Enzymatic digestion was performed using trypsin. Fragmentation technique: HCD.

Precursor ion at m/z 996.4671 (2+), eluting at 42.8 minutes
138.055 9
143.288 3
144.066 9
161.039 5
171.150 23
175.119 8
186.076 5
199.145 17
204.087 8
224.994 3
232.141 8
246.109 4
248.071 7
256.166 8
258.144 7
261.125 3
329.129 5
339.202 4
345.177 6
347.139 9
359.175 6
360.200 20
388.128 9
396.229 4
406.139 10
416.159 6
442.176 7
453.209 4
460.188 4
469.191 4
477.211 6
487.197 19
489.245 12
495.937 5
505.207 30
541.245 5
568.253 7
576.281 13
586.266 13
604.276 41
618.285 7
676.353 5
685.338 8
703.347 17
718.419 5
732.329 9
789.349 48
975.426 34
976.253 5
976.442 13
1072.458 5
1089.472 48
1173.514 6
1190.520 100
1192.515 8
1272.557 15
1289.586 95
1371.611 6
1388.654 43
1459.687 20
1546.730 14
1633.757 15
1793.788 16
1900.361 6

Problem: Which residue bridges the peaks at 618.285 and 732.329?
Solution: The step is 114.044; asparagine (N) has residue mass 114.043 and matches it.

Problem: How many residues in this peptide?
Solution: It has 19 residues.

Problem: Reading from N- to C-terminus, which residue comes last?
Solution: Residue: arginine (R).

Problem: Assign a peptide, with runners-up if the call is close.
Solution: VVGCSSAVVTNWGNEEQGR (prob. 99%)

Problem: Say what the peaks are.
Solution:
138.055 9 unknown
143.288 3 unknown
144.066 9 unknown
161.039 5 internal GC
171.150 23 a2
175.119 8 y1
186.076 5 unknown
199.145 17 b2
204.087 8 unknown
224.994 3 unknown
232.141 8 y2
246.109 4 internal SSA
248.071 7 internal GCS
256.166 8 b3
258.144 7 internal SAV
261.125 3 unknown
329.129 5 unknown
339.202 4 unknown
345.177 6 internal SSAV
347.139 9 internal VGCS
359.175 6 b4
360.200 20 y3
388.128 9 unknown
396.229 4 unknown
406.139 10 unknown
416.159 6 unknown
442.176 7 unknown
453.209 4 unknown
460.188 4 unknown
469.191 4 unknown
477.211 6 unknown
487.197 19 internal WGNE
489.245 12 y4
495.937 5 unknown
505.207 30 unknown
541.245 5 unknown
568.253 7 unknown
576.281 13 a7
586.266 13 b7-H2O
604.276 41 b7
618.285 7 y5
676.353 5 unknown
685.338 8 b8-H2O
703.347 17 b8
718.419 5 unknown
732.329 9 y6
789.349 48 y7
975.426 34 y8
976.253 5 unknown
976.442 13 unknown
1072.458 5 unknown
1089.472 48 y9
1173.514 6 unknown
1190.520 100 y10
1192.515 8 unknown
1272.557 15 y11-NH3
1289.586 95 y11
1371.611 6 unknown
1388.654 43 y12
1459.687 20 y13
1546.730 14 y14
1633.757 15 y15
1793.788 16 y17
1900.361 6 unknown

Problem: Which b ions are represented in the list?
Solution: b2, b3, b4, b7 and b8.

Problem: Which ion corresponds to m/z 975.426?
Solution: Assignment for m/z 975.426: y8, i.e. the last 8 residues (WGNEEQGR), charge 1+.

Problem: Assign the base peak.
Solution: The ion at m/z 1190.520 is y10, corresponding to the last 10 residues (TNWGNEEQGR), charge 1+.

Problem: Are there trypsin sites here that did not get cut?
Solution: None.